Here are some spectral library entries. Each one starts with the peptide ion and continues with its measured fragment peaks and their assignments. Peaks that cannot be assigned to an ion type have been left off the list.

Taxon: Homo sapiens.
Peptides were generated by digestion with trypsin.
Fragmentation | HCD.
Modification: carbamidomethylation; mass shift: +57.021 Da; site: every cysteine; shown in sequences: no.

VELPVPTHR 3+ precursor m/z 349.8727
102.056	6	immonium E
110.072	5	immonium H
158.093	2	y1-NH3
169.135	48	int. PV-CO
171.114	1	int. PT-CO
175.120	17	y1
183.150	5	int. LP-CO
197.130	22	int. PV
199.109	1	int. PT
201.125	30	a2
211.145	10	int. LP
215.140	15	int. EL-CO
225.125	3	int. EL-H2O
229.120	32	b2
239.115	1	int. TH
243.136	3	int. EL
246.639	1	y4-H2O²⁺
255.644	20	y4²⁺
295.153	3	y2-NH3
305.178	1	y5²⁺
310.215	2	int. LPV
312.180	6	y2
322.178	2	int. ELP-H2O
340.189	1	int. ELP
342.204	7	b3
344.700	2	y6-H2O²⁺
353.706	7	y6²⁺
396.202	1	y3-NH3
410.248	2	y7²⁺
411.263	1	a4
413.228	13	y3
439.258	4	b4
466.256	2	y8-NH3²⁺
492.271	11	y4-H2O
493.257	6	y4-NH3
510.281	100	y4
609.350	9	y5
688.393	2	y6-H2O
706.404	21	y6
Reliability: confident

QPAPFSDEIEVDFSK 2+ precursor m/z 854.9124
101.072	3	a1
120.082	24	immonium F
129.103	14	y1-H2O
130.087	4	y1-NH3
141.103	5	int. PA-CO
147.113	14	y1
169.098	8	int. PA
208.110	16	b2-H2O
209.093	5	b2-NH3
217.135	29	int. PF-CO
226.120	9	b2
234.146	28	y2
245.130	9	int. PF
279.147	3	b3-H2O
280.131	19	b3-NH3
297.159	16	b3
332.163	8	int. PFS
377.184	5	b4-NH3
381.216	25	y3
447.188	5	int. PFSD
496.249	31	y4
524.254	12	b5-NH3
576.231	8	int. PFSDE
595.316	16	y5
611.286	5	b6-NH3
698.332	9	y12-NH3²⁺
706.836	26	y12²⁺
724.353	16	y6
742.351	9	y13²⁺
845.907	85	precursor-H2O²⁺
846.407	100	precursor-NH3²⁺
966.481	9	y8
1081.508	20	y9
1096.500	10	b10-H2O
1168.540	34	y10
1310.584	14	b12-H2O
1315.607	12	y11
1412.664	18	y12
1458.645	4	b13-NH3
Reliability: confident

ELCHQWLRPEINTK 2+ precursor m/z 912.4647
129.103	7	y1-H2O
133.043	7	immonium C(cam)
147.113	6	y1
227.102	5	int. PE
248.160	11	y2
362.204	10	y3
385.149	7	b3-H2O
475.285	11	y4
540.221	14	b4
650.269	12	b5-H2O
651.263	9	b5-NH3
668.284	32	b5
701.385	37	y6
711.378	10	y11²⁺
788.888	10	b12²⁺
791.404	24	y12²⁺
830.911	10	b13-NH3²⁺
857.484	49	y7
903.461	71	precursor-H2O²⁺
903.963	100	precursor-NH3²⁺
967.442	12	b7
970.567	27	y8
1123.550	42	b8
1139.631	10	y9-NH3
1156.657	69	y9
1284.702	34	y10
1285.710	35	y10 13C
1421.772	11	y11
1462.749	9	b11
Reliability: confident

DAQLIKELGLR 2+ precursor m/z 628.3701
101.071	98	immonium Q
102.055	4	immonium E
112.087	4	immonium R-NH3
158.092	7	y1-NH3
159.076	45	a2
175.118	34	y1
187.071	51	b2
200.102	12	int. AQ
214.153	9	int. QL-CO
242.149	8	int. QL
242.185	4	int. IK
271.176	3	y2-NH3
287.134	5	a3
288.202	4	y2
297.119	8	b3-H2O
313.184	5	int. AQL
315.129	93	b3
328.197	3	y3-NH3
345.223	15	y3
358.227	7	y6²⁺
371.227	5	int. IKE
411.187	4	b4-NH3
414.770	4	y7²⁺
428.211	26	b4
441.282	4	y4-NH3
458.307	37	y4
471.308	4	y8²⁺
526.332	12	y9-H2O²⁺
526.827	17	y9-NH3²⁺
535.337	3	y9²⁺
569.342	6	y5-H2O
570.858	4	y10²⁺
587.349	43	y5
698.424	7	y6-NH3
715.443	100	y6
811.509	5	y7-NH3
828.528	90	y7
941.613	56	y8
1052.644	3	y9-NH3
1069.668	7	y9
Reliability: confident

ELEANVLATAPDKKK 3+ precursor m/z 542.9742
102.055	70	a1
129.102	100	y1-H2O
130.086	37	y1-NH3
147.113	60	y1
215.139	76	a2
225.123	50	b2-H2O
285.155	27	int. ANV
297.120	23	int. EAN-H2O
315.130	17	int. EAN
341.182	21	int. PDK
354.166	27	b3-H2O
403.300	13	y3
429.756	23	y8²⁺
477.290	13	y9-H2O²⁺
486.298	26	y9²⁺
592.853	17	y11²⁺
615.382	35	y5
628.378	19	y12²⁺
683.885	13	y13-H2O²⁺
686.423	21	y6
692.889	14	y13²⁺
787.470	28	y7
858.504	49	y8
971.597	31	y9
Reliability: confident

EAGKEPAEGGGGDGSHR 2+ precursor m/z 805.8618
173.094	3	a2
175.121	13	y1
183.079	3	b2-H2O
201.090	4	b2
312.178	4	y2
368.193	10	b4-H2O
386.203	12	b4
456.230	37	y4
487.250	6	a5
497.234	45	b5-H2O
515.245	35	b5
548.743	6	y12²⁺
685.301	3	y7
705.823	3	y15²⁺
742.324	6	y8
796.855	5	precursor-H2O²⁺
799.344	24	y9
928.388	11	y10
999.420	9	y11
1078.463	4	y12-H2O
1079.452	7	y12-NH3
1096.475	100	y12
1207.498	5	y13-H2O
1208.509	5	y13-H2O 13C
1225.521	16	y13
Reliability: confident